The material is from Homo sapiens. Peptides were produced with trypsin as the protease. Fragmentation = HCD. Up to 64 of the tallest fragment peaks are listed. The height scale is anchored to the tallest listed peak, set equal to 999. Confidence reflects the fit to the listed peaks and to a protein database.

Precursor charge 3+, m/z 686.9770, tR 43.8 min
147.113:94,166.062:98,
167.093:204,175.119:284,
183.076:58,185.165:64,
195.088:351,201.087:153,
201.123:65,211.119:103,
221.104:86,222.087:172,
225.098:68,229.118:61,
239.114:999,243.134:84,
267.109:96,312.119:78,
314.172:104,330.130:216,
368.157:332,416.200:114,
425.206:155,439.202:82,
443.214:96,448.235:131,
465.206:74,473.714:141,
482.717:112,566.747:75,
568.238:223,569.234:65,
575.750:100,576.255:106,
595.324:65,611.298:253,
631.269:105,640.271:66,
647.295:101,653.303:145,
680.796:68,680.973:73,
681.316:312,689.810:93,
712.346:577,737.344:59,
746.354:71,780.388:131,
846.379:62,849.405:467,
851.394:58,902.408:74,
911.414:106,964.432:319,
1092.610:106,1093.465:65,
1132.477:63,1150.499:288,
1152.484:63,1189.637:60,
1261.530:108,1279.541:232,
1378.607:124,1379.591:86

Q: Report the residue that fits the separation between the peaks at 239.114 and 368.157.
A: Delta = 129.043; match: glutamate (E) (residue mass 129.043).

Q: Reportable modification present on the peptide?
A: Yes, record deamidation on N11 and carbamidomethylation on C15.

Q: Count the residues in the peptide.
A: 17 amino acid residues.

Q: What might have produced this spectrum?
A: THEAEIVEGEN(+0.98)HTYC(+57.02)IR
Match probability: 0.99

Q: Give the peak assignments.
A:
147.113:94 unknown,166.062:98 unknown,
167.093:204 unknown,175.119:284 y1,
183.076:58 internal-EA-H2O,185.165:64 unknown,
195.088:351 unknown,201.087:153 internal-EA,
201.123:65 internal-VE-CO,211.119:103 a2,
221.104:86 b2-H2O,222.087:172 unknown,
225.098:68 unknown,229.118:61 internal-VE,
239.114:999 b2,243.134:84 internal-EI,
267.109:96 internal-HE,312.119:78 internal-EAE-H2O,
314.172:104 internal-AEI,330.130:216 internal-EAE,
368.157:332 b3,416.200:114 y6-H2O++,
425.206:155 y6++,439.202:82 unknown,
443.214:96 internal-EAEI,448.235:131 y3,
465.206:74 unknown,473.714:141 y7-H2O++,
482.717:112 y7++,566.747:75 y9-H2O++,
568.238:223 b5,569.234:65 unknown,
575.750:100 y9++,576.255:106 y9++ isotope,
595.324:65 unknown,611.298:253 y4,
631.269:105 y10-H2O++,640.271:66 y10++,
647.295:101 unknown,653.303:145 unknown,
680.796:68 y11-H2O++,680.973:73 precursor-H2O+++,
681.316:312 b6,689.810:93 y11++,
712.346:577 y5,737.344:59 y12-H2O++,
746.354:71 y12++,780.388:131 b7,
846.379:62 unknown,849.405:467 y6,
851.394:58 unknown,902.408:74 y15-NH3++,
911.414:106 unknown,964.432:319 y7,
1092.610:106 unknown,1093.465:65 y8,
1132.477:63 y9-H2O,1150.499:288 y9,
1152.484:63 unknown,1189.637:60 unknown,
1261.530:108 y10-H2O,1279.541:232 y10,
1378.607:124 y11,1379.591:86 unknown

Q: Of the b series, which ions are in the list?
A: b2, b3, b5, b6 and b7.

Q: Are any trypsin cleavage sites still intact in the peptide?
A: Zero missed sites.